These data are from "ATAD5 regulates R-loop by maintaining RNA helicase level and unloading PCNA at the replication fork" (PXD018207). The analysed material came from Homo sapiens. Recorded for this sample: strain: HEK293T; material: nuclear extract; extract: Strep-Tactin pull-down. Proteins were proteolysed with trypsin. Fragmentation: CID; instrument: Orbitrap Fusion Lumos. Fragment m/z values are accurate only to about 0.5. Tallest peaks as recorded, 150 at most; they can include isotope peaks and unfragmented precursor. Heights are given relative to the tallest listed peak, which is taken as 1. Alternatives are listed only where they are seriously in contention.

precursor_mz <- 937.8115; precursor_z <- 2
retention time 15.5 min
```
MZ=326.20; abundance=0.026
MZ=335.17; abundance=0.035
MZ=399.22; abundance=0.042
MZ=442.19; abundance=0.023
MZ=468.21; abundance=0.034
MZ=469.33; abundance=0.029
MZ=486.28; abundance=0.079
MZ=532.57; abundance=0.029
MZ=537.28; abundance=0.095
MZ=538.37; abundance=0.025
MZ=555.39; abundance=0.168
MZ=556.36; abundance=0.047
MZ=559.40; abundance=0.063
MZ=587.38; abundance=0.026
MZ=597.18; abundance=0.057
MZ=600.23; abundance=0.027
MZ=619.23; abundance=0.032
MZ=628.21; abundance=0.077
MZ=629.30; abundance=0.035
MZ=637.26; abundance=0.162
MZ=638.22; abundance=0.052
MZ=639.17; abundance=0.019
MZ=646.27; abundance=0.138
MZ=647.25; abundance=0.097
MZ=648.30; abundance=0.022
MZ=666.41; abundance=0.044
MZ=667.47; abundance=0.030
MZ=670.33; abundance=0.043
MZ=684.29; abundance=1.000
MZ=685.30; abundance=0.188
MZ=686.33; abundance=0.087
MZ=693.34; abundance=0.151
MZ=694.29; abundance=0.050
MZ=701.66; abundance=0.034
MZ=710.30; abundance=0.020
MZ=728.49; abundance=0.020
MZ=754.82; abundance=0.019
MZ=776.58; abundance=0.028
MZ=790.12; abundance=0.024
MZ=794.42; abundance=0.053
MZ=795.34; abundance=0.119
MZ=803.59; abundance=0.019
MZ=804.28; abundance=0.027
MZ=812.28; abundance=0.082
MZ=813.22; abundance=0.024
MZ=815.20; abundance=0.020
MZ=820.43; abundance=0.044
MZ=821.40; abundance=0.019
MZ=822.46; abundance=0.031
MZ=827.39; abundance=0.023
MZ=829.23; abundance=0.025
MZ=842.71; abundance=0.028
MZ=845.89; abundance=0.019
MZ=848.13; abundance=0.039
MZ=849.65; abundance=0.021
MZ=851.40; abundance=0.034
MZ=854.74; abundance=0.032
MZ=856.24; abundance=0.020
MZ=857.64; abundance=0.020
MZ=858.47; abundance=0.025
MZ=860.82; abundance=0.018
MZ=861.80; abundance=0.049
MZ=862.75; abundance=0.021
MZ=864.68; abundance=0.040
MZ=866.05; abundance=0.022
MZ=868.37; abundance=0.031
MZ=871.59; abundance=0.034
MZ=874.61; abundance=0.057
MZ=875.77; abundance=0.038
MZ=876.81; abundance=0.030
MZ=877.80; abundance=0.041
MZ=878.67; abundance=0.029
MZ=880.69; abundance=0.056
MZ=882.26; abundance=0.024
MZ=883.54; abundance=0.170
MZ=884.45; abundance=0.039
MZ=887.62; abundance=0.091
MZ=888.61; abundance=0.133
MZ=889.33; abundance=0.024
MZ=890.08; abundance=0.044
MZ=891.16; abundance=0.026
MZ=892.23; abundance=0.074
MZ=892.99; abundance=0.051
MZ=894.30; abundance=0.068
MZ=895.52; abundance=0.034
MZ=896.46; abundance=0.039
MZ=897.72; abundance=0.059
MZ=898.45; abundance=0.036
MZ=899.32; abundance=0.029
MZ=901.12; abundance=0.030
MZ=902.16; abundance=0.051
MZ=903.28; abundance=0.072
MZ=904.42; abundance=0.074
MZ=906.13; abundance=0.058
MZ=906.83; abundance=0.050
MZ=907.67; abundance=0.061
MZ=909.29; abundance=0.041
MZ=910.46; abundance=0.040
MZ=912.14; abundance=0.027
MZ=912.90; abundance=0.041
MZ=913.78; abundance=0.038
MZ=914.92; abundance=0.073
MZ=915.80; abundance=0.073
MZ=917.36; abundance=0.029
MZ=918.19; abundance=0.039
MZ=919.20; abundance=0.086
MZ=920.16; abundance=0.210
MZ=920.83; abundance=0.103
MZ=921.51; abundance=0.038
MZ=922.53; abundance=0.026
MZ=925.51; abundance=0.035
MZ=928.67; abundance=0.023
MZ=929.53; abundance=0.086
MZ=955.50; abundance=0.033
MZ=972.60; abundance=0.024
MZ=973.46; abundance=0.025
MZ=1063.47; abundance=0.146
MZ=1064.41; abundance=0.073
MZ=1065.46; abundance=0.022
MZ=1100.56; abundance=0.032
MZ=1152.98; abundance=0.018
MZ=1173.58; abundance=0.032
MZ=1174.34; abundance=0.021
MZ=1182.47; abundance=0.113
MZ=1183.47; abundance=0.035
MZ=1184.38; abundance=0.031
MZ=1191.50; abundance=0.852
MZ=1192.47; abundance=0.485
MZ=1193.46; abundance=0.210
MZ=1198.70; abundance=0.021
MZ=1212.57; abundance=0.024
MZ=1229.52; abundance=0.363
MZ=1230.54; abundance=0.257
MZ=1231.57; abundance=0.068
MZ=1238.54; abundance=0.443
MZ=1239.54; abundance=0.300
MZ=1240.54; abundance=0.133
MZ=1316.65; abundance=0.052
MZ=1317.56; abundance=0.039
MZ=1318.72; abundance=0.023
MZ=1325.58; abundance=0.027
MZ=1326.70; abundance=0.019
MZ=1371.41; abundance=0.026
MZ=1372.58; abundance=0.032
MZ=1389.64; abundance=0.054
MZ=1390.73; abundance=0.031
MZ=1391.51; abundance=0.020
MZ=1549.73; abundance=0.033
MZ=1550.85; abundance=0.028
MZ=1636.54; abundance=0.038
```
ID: THC[Carbamidomethyl]C[Carbamidomethyl]SPC[Carbamidomethyl]C[Carbamidomethyl]QPTC[Carbamidomethyl]C[Trioxidation]R - 85%; or another sequence or form - 15%
Formula: C66H107N25O27S6 | Mass error: -0.4 ppm | Share of listed intensity explained: 40% | Cleavages seen: 9 of 13 | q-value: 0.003 | Observed mass: 1873.608 Da
Explained peaks:
y5	684.29
b9	1191.50
b9 13C	1192.47
y9	1229.52
y9 13C	1230.54
y5 13C	685.30
b8	1063.47
b5	646.27
y6-17	795.34
y13^2+	887.62
y6	812.28
y3	486.28
b5-18	628.21
b8 13C	1064.41
b7	903.28
b11	1389.64
y6-18	794.42
b3	399.22
y12	1636.54
b5-18 13C	629.30
y3-18	468.21
b11-17	1372.58
b11 13C	1390.73
y2	326.20
y6 13C	813.22